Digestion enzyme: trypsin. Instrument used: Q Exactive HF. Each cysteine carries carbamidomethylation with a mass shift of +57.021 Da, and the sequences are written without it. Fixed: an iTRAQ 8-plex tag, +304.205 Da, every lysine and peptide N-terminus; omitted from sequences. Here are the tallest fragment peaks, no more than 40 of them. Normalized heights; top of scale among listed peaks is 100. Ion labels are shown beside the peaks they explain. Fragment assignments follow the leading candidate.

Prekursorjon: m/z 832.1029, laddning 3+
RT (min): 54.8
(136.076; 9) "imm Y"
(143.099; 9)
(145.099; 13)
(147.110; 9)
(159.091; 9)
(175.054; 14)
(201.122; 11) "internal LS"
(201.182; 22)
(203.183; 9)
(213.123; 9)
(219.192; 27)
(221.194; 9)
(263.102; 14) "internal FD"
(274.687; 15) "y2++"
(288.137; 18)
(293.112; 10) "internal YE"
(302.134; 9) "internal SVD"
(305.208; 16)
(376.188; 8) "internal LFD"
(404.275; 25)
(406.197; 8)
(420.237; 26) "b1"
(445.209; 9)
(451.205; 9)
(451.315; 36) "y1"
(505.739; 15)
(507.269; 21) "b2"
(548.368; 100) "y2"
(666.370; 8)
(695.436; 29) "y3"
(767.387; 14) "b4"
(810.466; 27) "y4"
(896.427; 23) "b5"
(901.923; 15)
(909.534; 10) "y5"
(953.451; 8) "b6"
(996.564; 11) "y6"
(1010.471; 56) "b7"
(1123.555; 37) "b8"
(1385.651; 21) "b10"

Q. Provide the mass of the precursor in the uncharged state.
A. From (m/z − 1.00728) × 3 we get 2493.287 Da.

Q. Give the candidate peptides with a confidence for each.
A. DSPYEGGLFDLSVDFPK
How sure: almost certain, 99%

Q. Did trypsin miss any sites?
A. Zero missed sites.

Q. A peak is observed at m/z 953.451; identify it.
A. Ion b6 is the peak at m/z 953.451: the first 6 residues (DSPYEG), charge 1+.